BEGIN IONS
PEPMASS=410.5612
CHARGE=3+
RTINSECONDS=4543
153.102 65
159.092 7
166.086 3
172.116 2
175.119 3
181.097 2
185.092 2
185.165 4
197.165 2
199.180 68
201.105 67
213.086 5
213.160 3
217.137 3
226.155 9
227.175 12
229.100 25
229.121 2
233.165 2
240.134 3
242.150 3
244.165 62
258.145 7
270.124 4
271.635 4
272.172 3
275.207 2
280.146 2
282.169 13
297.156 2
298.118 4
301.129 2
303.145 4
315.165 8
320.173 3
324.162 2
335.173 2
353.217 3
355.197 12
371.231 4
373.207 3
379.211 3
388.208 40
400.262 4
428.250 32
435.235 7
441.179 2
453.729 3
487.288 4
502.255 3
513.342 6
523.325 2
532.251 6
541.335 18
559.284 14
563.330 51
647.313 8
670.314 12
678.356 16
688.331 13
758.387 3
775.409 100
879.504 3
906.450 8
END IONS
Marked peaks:
y2 244.165
y3 400.262
y4 563.330
y4++ 282.169
y5 678.356
y6 775.409
y6++ 388.208
y7 906.450
y7++ 453.729
y8++ 502.255
y8+++ 335.173
b2 227.175
y2-H2O 226.155
y6-NH3 758.387
a2 199.180
int PD-CO 185.092
int PM-CO 201.105
int PD 213.086
int PM 229.100
int YR 320.173
int PMPD 441.179
int PDYR 532.251
Assignment: IIPMPDYRPK 0.99
Modified residues: none
Elemental formula: C57H92N14O14S
Share of listed intensity explained: 63%
Bonds covered: 7 of 9
Protein match: 2-oxoglutarate:ferredoxin oxidoreductase (aq_1166, O67228)
Location: 98-107

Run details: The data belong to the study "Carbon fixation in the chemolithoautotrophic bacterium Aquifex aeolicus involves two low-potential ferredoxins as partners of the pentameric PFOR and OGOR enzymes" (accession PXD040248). The sample under study is from Aquifex aeolicus. Sample conditions: strain: VF5; material: cells; medium: SME mineral medium with thiosulfate under H2/CO2; time: late exponential phase; extract: total protein extract (5% SDS), S-Trap digestion. The proteins were cleaved with trypsin. Fragmentation by HCD; spectra measured on Q Exactive.